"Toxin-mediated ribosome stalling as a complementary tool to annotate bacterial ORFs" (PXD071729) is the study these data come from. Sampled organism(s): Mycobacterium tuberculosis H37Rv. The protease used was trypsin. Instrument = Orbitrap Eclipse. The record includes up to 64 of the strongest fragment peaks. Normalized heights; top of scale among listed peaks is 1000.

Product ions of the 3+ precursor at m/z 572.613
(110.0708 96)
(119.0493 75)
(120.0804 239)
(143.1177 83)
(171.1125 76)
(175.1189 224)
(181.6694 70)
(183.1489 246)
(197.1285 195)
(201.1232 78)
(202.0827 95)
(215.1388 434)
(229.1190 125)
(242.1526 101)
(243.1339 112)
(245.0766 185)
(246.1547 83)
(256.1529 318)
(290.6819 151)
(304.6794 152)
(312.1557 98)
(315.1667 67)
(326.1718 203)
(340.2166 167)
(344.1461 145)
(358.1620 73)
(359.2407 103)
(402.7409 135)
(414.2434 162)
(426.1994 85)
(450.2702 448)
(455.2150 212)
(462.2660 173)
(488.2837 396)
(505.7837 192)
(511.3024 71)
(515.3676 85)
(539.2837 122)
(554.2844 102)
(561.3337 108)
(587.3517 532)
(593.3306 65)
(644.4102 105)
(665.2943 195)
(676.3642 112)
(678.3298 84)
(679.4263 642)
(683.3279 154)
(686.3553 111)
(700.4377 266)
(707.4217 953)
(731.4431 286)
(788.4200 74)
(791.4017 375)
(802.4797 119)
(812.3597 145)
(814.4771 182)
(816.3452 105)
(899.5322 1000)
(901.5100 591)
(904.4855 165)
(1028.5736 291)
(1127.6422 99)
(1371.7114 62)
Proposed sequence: HPDSDIFLDDVTVSR
Conf.: fairly confident, 90%
PTMs: none
Elemental formula: C74H114N20O27
Intensity explained: 14%
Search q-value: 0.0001
Source protein: Glycogen accumulation regulator GarA (garA, P9WJA9)
Residues: 82-96
Taxon: Mycobacterium tuberculosis
Observed mass: 1714.817 Da
Ions assigned:
(110.0708 96) imm(H)
(119.0493 75) ?
(120.0804 239) imm(F)
(143.1177 83) ?
(171.1125 76) ?
(175.1189 224) y1
(181.6694 70) ?
(183.1489 246) ?
(197.1285 195) ?
(201.1232 78) ?
(202.0827 95) ?
(215.1388 434) ?
(229.1190 125) ?
(242.1526 101) ?
(243.1339 112) ?
(245.0766 185) ?
(246.1547 83) ?
(256.1529 318) ?
(290.6819 151) ?
(304.6794 152) ?
(312.1557 98) ?
(315.1667 67) ?
(326.1718 203) ?
(340.2166 167) ?
(344.1461 145) ?
(358.1620 73) ?
(359.2407 103) ?
(402.7409 135) ?
(414.2434 162) ?
(426.1994 85) ?
(450.2702 448) ?
(455.2150 212) ?
(462.2660 173) y4
(488.2837 396) ?
(505.7837 192) ?
(511.3024 71) ?
(515.3676 85) ?
(539.2837 122) ?
(554.2844 102) ?
(561.3337 108) y5
(587.3517 532) ?
(593.3306 65) ?
(644.4102 105) ?
(665.2943 195) b6
(676.3642 112) y6
(678.3298 84) ?
(679.4263 642) ?
(683.3279 154) ?
(686.3553 111) ?
(700.4377 266) ?
(707.4217 953) ?
(731.4431 286) ?
(788.4200 74) ?
(791.4017 375) y7
(802.4797 119) ?
(812.3597 145) b7
(814.4771 182) ?
(816.3452 105) ?
(899.5322 1000) ?
(901.5100 591) ?
(904.4855 165) y8
(1028.5736 291) ?
(1127.6422 99) ?
(1371.7114 62) ?
Likely co-fragmented peptide: TGVRPPVPLDEVEPASEIVKR, charge 4, m/z 572.82; its peaks: b5 511.3024, y4 515.3676, y5 644.4102, b7 707.4217, y6 731.4431, y7 802.4797, y8 899.5322, y9 1028.5736, y10 1127.6422, y12 1371.7114